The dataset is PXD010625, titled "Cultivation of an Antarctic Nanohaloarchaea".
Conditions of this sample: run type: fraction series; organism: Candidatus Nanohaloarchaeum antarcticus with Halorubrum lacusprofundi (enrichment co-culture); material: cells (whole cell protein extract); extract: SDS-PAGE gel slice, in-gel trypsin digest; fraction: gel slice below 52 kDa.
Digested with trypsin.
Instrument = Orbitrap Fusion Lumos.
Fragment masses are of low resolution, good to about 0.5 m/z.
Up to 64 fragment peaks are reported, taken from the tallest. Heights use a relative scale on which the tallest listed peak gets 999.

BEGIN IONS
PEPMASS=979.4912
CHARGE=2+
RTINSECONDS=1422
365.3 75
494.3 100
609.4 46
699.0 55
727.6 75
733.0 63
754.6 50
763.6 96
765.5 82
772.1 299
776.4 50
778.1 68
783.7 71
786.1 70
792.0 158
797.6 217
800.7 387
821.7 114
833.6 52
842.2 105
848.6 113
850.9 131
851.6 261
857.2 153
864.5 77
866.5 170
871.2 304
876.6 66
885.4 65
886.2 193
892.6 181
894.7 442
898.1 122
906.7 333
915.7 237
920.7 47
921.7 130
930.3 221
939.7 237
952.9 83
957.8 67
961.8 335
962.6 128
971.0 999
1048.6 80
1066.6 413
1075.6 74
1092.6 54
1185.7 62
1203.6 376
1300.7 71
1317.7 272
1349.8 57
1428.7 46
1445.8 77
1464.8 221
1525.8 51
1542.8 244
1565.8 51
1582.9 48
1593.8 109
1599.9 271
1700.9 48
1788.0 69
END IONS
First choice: VASTGPQNHSLTRDEFAK - 0.99
Modifications: none
Formula: C83H132N26O29
Theoretical neutral mass: 1956.9654 Da
Precursor mass error: +1.3 ppm
Matched intensity: 68%
Neutral mass: 1956.968 Da
Marked peaks:
y3: 365.3
y4: 494.3
y5: 609.4
b14²⁺: 733.0
y6: 765.5
y13²⁺: 772.1
b15²⁺: 797.6
y14²⁺: 800.7
y15²⁺: 850.9
a9: 864.5
y7: 866.5
b16²⁺: 871.2
b9: 892.6
y16²⁺: 894.7
b17²⁺: 906.7
y17²⁺: 930.3
p-H2O²⁺: 971.0
y9-H2O: 1048.6
y9: 1066.6
b11-NH3: 1075.6
b11: 1092.6
y10-H2O: 1185.7
y10: 1203.6
y11-NH3: 1300.7
y11: 1317.7
b13: 1349.8
y12-NH3: 1428.7
y12: 1445.8
b14: 1464.8
y13-NH3: 1525.8
y13: 1542.8
a15: 1565.8
y14-NH3: 1582.9
b15: 1593.8
y14: 1599.9
y15: 1700.9
y16: 1788.0